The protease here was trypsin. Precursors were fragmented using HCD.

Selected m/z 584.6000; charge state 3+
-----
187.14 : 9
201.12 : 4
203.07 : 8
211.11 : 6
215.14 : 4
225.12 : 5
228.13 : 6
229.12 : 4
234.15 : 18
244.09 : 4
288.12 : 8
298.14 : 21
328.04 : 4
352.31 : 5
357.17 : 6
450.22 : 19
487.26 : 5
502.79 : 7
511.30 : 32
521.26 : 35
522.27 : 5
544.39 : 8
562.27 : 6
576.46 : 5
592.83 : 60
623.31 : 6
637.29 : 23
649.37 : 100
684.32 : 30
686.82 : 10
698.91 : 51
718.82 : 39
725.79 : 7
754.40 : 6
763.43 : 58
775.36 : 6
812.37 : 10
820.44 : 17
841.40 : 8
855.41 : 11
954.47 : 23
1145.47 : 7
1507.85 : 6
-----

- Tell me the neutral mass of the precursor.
  The calculation (m/z − 1.00728) × 3 returns 1750.778 Da.

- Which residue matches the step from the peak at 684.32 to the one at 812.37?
  It works out to 128.05, which fits glutamine (Q) (residue mass 128.06).

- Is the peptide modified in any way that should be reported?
  Yes; oxidation on M8.

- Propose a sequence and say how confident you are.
  DSLYKDAM(+15.99)QYASESK
Estimated confidence: 0.99
Runners-up: nothing close

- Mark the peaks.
  b2 = 203.07 | y2 = 234.15 | int(ASE) = 288.12 | b3-H2O = 298.14 | y4 = 450.22 | y5 = 521.26 | y11^2 = 637.29 | y6 = 684.32 | y12-CH4SO^2 = 686.82 | y12^2 = 718.82 | y13^2 = 775.36 | y7 = 812.37 | y10 = 1145.47

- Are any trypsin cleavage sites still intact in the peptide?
  Missed after K5; count 1.

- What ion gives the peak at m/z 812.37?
  The peak at m/z 812.37 is the ion y7, which here means the last 7 residues (QYASESK), charge 1+.

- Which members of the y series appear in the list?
  y2, y4, y5, y6, y7, y10, y11, y12 and y13.